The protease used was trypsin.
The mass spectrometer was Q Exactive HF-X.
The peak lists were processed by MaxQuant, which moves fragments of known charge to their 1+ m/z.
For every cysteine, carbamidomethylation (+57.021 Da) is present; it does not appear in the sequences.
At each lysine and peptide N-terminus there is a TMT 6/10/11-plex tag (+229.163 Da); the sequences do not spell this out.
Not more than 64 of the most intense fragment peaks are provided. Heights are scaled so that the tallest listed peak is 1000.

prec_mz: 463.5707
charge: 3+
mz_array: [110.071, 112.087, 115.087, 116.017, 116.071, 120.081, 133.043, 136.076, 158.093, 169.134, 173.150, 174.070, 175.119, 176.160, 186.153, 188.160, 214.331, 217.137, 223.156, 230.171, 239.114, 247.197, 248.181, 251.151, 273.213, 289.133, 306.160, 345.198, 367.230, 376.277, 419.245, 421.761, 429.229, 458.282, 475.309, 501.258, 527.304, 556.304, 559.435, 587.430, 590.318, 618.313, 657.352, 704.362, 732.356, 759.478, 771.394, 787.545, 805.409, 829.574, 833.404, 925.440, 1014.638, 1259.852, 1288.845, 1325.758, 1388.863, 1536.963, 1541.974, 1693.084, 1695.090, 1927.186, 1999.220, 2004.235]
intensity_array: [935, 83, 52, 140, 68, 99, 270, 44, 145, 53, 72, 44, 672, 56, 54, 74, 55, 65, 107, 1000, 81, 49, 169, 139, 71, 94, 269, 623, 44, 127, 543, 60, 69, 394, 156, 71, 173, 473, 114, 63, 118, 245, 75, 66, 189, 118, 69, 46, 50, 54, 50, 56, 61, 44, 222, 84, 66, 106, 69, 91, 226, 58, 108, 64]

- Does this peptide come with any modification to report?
  Negative.

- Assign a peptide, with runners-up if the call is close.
  DLCNTHLMR, probability 99%

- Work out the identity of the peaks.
  m/z 175.119: y1
m/z 306.160: y2
m/z 419.245: y3
m/z 556.304: y4
m/z 657.352: y5
m/z 771.394: y6
m/z 345.198: b1
m/z 458.282: b2
m/z 618.313: b3
m/z 732.356: b4
m/z 833.404: b5
m/z 158.093: y1-NH3
m/z 289.133: y2-NH3
m/z 590.318: a3
m/z 704.362: a4
m/z 805.409: a5
m/z 223.156: int(HL-CO)
m/z 239.114: int(TH)
m/z 251.151: int(HL)
m/z 110.071: imm(H)
m/z 112.087: imm(R-NH3)
m/z 133.043: imm(C(cam))
m/z 230.171: cleaved tag

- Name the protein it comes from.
  DNA-dependent protein kinase catalytic subunit (PRKDC, P78527), residues 1362 to 1370.

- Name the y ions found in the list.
  y1, y2, y3, y4, y5 and y6.